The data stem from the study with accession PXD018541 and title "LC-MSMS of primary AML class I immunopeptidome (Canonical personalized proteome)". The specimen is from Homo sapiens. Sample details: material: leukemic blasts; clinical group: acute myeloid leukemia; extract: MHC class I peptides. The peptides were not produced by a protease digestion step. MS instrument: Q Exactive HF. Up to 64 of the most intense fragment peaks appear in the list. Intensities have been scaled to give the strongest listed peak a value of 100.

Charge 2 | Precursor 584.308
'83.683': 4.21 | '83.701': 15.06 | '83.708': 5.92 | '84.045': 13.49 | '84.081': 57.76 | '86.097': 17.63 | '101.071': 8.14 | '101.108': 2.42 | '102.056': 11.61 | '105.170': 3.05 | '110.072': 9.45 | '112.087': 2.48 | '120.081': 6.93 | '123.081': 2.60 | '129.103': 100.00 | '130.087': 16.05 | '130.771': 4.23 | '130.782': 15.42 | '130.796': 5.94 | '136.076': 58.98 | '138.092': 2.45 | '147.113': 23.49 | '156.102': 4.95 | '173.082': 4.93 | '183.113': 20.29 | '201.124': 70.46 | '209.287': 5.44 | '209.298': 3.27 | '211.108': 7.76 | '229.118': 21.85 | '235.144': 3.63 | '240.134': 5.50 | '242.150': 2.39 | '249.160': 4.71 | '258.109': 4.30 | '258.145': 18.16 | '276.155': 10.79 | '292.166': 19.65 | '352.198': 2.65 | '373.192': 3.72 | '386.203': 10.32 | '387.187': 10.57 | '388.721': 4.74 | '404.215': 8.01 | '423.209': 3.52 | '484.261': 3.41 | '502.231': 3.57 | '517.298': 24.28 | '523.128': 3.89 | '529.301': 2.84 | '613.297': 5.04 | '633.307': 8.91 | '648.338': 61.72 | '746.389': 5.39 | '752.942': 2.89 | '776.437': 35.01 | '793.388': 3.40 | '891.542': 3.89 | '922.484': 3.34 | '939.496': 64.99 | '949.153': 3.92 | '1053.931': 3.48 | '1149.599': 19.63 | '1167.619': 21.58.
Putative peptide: EVYKMLQEK, secure
Modified residues: none
Chemical formula: C52H86N12O16S
Calculated mass: 1166.6005 Da
Cleavages seen: 7 of 8
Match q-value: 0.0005
Protein match: PDZ and LIM domain protein 1 (PDLIM1, O00151)
Location: 195-203
Precursor neutral mass: 1166.601 Da
Stretches of unproven order: E1-V2
Labelled peaks: 84.045 [imm(E-H2O)], 84.081 [imm(K-NH3)], 86.097 [imm(L/I)], 101.071 [imm(Q)], 101.108 [imm(K)], 102.056 [a1], 129.103 [y1-H2O], 130.087 [y1-NH3], 136.076 [imm(Y)], 147.113 [y1], 201.124 [a2], 211.108 [b2-H2O], 229.118 [b2], 242.150 [internal LQ], 258.109 [internal QE], 258.145 [y2-H2O], 276.155 [y2], 292.166 [internal YK], 373.192 [internal MLQ], 386.203 [y3-H2O], 387.187 [y3-NH3], 388.721 [y6++], 404.215 [y3], 423.209 [internal YKM], 502.231 [internal MLQE], 517.298 [y4], 633.307 [b5-H2O], 648.338 [y5], 746.389 [b6-H2O], 776.437 [y6], 939.496 [y7]